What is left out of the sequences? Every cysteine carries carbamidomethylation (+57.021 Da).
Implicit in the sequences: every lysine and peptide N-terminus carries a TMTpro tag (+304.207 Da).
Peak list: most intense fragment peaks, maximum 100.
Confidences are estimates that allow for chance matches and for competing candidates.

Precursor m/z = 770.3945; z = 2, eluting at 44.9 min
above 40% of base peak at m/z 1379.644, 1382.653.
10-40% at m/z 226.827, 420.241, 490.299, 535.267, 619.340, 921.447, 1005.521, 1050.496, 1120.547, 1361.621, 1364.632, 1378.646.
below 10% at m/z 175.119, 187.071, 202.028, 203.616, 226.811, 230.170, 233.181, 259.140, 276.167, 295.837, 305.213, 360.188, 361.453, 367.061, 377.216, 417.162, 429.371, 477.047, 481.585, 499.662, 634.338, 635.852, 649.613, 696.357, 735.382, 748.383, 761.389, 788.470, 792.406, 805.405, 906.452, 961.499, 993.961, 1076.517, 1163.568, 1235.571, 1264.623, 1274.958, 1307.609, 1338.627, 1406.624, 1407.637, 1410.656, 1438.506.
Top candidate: DDVTGEELTTR (confidence 0.99)
Modifications: only the fixed ones | Error: -0.3 ppm | Explained intensity: 40% | Bond coverage: 10 of 10
Peak assignments:
  175.12 y1
  259.14 y2-NH3
  276.17 y2
  305.21 cleaved tag
  360.19 y3-NH3
  377.22 y3
  417.16 int(TGEE)
  420.24 b1
  490.30 y4
  535.27 b2
  619.34 y5
  634.34 b3
  735.38 b4
  748.38 y6
  761.39 precursor-H2O²⁺
  792.41 b5
  805.41 y7
  906.45 y8
  921.45 b6
  1005.52 y9
  1050.50 b7
  1120.55 y10
  1163.57 b8
  1264.62 b9

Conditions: Digestion: trypsin. Spectrometer: Orbitrap Fusion Lumos.